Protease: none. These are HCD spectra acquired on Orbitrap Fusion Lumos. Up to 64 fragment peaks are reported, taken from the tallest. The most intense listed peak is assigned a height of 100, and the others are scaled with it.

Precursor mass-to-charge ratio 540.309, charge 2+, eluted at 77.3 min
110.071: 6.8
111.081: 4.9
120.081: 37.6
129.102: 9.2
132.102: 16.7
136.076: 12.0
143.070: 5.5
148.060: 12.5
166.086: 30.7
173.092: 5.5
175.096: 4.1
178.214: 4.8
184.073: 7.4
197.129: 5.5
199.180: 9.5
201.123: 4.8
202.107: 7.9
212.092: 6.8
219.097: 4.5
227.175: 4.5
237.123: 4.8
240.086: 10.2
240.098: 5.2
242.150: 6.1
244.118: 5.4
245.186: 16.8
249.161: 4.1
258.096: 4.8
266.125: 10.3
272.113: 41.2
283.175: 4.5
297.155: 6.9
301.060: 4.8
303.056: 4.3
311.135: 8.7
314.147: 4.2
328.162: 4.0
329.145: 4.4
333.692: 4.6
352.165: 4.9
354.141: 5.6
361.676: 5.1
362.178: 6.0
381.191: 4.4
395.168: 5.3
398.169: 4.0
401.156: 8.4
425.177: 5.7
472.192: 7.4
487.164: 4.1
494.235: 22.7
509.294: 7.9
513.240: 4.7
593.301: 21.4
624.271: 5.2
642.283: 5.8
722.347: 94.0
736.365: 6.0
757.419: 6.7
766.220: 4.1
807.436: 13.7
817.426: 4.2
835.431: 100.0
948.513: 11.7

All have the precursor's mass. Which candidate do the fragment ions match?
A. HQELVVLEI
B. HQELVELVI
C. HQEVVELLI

Option: C; peptide: HQEVVELLI. b and y ions with a match: 4 for A, 5 for B and 11 for C.

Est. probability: 0.99
Annotated peaks: [(835.431, "b7"), (722.347, "b6"), (494.235, "b4"), (593.301, "b5"), (245.186, "y2"), (132.102, "y1"), (807.436, "a7"), (948.513, "b8"), (266.125, "b2"), (297.155, "b5++"), (110.071, "H immonium"), (395.168, "b3"), (361.676, "b6++"), (227.175, "y2-H2O"), (817.426, "b7-H2O")]